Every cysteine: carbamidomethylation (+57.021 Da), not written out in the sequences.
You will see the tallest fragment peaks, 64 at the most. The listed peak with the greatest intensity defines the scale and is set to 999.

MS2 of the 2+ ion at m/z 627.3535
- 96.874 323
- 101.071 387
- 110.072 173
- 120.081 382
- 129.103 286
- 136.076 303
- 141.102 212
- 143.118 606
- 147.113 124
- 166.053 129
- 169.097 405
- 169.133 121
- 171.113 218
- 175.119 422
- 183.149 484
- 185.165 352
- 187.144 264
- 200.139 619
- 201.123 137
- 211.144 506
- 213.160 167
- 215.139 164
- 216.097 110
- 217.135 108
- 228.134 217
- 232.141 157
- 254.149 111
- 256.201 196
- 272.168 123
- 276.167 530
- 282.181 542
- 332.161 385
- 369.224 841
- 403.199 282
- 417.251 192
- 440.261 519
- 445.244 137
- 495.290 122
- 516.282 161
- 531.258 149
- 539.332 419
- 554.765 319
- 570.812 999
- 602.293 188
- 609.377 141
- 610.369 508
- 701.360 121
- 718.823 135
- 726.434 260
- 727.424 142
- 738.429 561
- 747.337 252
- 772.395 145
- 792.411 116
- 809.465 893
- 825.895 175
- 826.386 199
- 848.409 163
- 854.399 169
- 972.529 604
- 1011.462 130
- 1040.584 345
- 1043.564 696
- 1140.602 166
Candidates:
- LPAYAQAVAPPR [high, 99%]
Mods: none
Matched intensity: 60%
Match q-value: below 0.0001
Marked peaks: 175.119 -> y1 | 369.224 -> y3 | 440.261 -> y4 | 539.332 -> y5 | 610.369 -> y6 | 738.429 -> y7 | 809.465 -> y8 | 972.529 -> y9 | 1043.564 -> y10 | 570.812 -> y11++ | 211.144 -> b2 | 282.181 -> b3 | 445.244 -> b4 | 516.282 -> b5 | 183.149 -> a2 | 417.251 -> a4 | 141.102 -> internal PA-CO | 143.118 -> internal AV-CO | 169.097 -> internal PA | 171.113 -> internal AV | 332.161 -> internal PAY | 403.199 -> internal PAYA | 531.258 -> internal PAYAQ | 602.293 -> internal PAYAQA | 101.071 -> immonium Q | 136.076 -> immonium Y

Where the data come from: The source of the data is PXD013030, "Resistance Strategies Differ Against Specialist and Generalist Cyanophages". Recorded for this sample: organism: Synechococcus; treatment: cyanophage infection. The peptides result from digestion with trypsin. The spectra come from Q Exactive, and fragmentation was by HCD.